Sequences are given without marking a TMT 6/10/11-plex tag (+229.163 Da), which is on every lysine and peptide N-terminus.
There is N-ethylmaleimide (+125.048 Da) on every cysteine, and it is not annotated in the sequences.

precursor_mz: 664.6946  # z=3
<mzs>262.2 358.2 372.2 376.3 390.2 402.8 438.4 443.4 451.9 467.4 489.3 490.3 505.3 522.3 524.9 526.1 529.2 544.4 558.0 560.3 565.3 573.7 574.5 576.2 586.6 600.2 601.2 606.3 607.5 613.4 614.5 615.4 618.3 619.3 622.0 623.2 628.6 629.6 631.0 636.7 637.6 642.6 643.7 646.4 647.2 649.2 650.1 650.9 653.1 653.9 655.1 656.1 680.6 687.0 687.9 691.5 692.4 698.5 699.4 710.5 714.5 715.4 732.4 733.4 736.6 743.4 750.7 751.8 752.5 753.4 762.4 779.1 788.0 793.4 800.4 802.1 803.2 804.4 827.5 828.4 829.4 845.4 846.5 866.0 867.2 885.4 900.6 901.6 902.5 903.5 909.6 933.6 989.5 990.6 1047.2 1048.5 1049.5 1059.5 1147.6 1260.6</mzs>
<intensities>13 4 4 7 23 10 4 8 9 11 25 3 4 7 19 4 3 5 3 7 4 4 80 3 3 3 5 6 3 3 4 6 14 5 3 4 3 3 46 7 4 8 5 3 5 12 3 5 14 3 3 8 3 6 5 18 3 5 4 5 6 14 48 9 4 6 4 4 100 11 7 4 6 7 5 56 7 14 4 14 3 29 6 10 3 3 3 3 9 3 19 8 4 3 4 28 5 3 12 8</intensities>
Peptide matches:
1) GGVTFLEDVLNEVQSR - confident, 99%
Modifications: only the fixed ones
Molecular formula: C84[13C]4H143N22[15N]O29
Theoretical neutral mass: 1991.0527 Da
Backbone bonds with an ion: 13 of 15
Species: Mus musculus
Neutral mass: 1991.062 Da
Peak annotations: 262.2 = y2, 372.2 = y3-H2O, 390.2 = y3, 402.8 = b6(2+), 443.4 = b3, 467.4 = b7(2+), 489.3 = y4, 490.3 = y4 iso1, 524.9 = b8(2+), 544.4 = b4, 574.5 = b9(2+), 618.3 = y5, 619.3 = y5 iso1, 631.0 = b10(2+), 691.5 = b5, 692.4 = b5 iso1, 715.4 = y6-NH3, 732.4 = y6, 733.4 = y6 iso1, 752.5 = b12(2+), 802.1 = b13(2+), 804.4 = b6, 827.5 = y7-H2O, 828.4 = y7-NH3, 829.4 = y7-NH3 iso1, 845.4 = y7, 846.5 = y7 iso1, 866.0 = b14(2+), 909.6 = b15(2+), 933.6 = b7, 1048.5 = b8, 1049.5 = b8 iso1, 1059.5 = y9, 1147.6 = b9, 1260.6 = b10

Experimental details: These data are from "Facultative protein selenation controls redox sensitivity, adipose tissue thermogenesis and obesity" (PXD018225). The biological material was derived from Mus musculus. Proteins were cut into peptides with trypsin. Spectra were recorded on LTQ Orbitrap Velos using CID fragmentation. Fragment tolerance: 0.5 m/z.